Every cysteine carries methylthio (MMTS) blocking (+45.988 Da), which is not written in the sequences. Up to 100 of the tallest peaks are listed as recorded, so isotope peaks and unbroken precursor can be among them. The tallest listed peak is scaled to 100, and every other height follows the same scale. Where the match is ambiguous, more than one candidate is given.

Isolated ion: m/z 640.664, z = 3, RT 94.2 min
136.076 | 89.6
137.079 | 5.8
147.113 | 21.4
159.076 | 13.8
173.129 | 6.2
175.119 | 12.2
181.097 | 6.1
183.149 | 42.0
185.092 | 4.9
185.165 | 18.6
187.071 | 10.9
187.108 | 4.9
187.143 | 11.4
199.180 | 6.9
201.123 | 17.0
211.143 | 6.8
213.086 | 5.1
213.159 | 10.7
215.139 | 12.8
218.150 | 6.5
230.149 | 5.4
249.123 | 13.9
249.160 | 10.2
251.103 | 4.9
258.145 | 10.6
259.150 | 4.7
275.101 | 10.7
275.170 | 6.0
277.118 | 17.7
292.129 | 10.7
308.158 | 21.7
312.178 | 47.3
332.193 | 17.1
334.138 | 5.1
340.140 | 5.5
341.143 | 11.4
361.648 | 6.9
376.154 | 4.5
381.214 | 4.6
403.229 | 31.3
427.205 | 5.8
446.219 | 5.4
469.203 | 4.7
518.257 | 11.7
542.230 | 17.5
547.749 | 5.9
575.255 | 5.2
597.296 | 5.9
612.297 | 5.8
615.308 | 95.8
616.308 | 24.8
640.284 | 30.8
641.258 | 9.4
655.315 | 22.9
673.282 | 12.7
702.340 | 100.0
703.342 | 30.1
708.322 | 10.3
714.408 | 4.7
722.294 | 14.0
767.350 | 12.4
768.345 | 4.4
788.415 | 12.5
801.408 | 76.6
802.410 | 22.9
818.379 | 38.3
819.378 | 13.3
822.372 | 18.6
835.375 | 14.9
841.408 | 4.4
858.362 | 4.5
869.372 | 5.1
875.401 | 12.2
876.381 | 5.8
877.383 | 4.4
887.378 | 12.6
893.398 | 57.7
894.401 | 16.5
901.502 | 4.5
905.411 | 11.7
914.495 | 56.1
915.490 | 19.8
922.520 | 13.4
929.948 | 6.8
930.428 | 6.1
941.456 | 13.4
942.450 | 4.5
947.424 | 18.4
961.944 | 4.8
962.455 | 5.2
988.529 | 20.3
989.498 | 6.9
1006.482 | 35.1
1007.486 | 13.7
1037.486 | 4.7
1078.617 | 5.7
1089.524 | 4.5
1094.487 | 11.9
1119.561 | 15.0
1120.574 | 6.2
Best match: TKTDFDNAILVSPDAGGAK
Confidence in the match: 99%
PTMs: none; Chemical formula: C83H134N22O30; Calculated mass: 1918.9636 Da; Share of listed intensity explained: 52%; Cleavages seen: 15 of 18; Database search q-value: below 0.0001; Organism: Saccharomyces cerevisiae; Order not shown by the fragments: T1-K2, T3-D4, F5-D6
Fragment assignments:
m/z 147.11: y1
m/z 218.15: y2
m/z 275.17: y3
m/z 332.19: y4
m/z 403.23: y5
m/z 518.26: y6
m/z 615.31: y7
m/z 308.16: y7^2
m/z 702.34: y8
m/z 801.41: y9
m/z 914.50: y10
m/z 230.15: b2
m/z 446.22: b4
m/z 708.32: b6
m/z 822.37: b7
m/z 893.40: b8
m/z 1006.48: b9
m/z 1119.56: b10
m/z 201.12: y2-NH3
m/z 258.15: y3-NH3
m/z 597.30: y7-H2O
m/z 876.38: b8-NH3
m/z 159.08: internal DA-CO
m/z 185.09: internal SP
m/z 185.17: internal LV-CO
m/z 187.07: internal DA
m/z 187.11: internal VS
m/z 213.09: internal PD
m/z 213.16: internal LV
m/z 341.14: internal PDAG
m/z 469.20: internal PDAGGA
m/z 616.31: y7+i
m/z 703.34: y8+i
m/z 802.41: y9+i
m/z 877.38: b8-NH3+i
m/z 894.40: b8+i
m/z 1007.49: b9+i
m/z 1120.57: b10+i

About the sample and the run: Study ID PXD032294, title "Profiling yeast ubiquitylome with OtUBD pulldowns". Taxonomy: Saccharomyces cerevisiae. Sample details: material: whole cell lysate, affinity pulldown eluate; medium: YPD; time: mid-exponential phase. The digestion used trypsin. Note that the instrument was Q Exactive.